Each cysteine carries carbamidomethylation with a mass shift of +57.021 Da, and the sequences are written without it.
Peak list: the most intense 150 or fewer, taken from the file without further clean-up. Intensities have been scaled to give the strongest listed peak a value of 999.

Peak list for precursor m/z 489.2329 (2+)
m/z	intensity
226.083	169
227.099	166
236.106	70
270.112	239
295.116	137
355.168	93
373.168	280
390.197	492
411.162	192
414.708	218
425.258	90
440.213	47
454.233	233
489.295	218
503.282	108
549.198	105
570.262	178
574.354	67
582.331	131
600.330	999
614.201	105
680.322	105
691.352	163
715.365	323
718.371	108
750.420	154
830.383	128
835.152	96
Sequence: FDDPLNEK
Match confidence: probable
PTMs: none
Explained intensity: 50%
Backbone bonds with an ion: 5 of 7
Protein: Hypothetical lipoprotein (Fjoh_1697, A5FJ97)
Taxon: Flavobacterium johnsoniae
Measured neutral mass: 976.451 Da
Order not shown by the fragments: N6-K8
Annotated peaks: y3-NH3 = 373.17; y3 = 390.20; DPLN internal = 440.21; y4 = 503.28; b5-H2O = 570.26; y5-H2O = 582.33; y5 = 600.33; y6 = 715.37; y7 = 830.38

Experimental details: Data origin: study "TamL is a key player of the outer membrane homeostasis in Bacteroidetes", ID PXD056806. The sample was prepared from Flavobacterium johnsoniae. The sample: medium: CYE medium. The proteins had been digested by trypsin. The instrument was timsTOF Pro.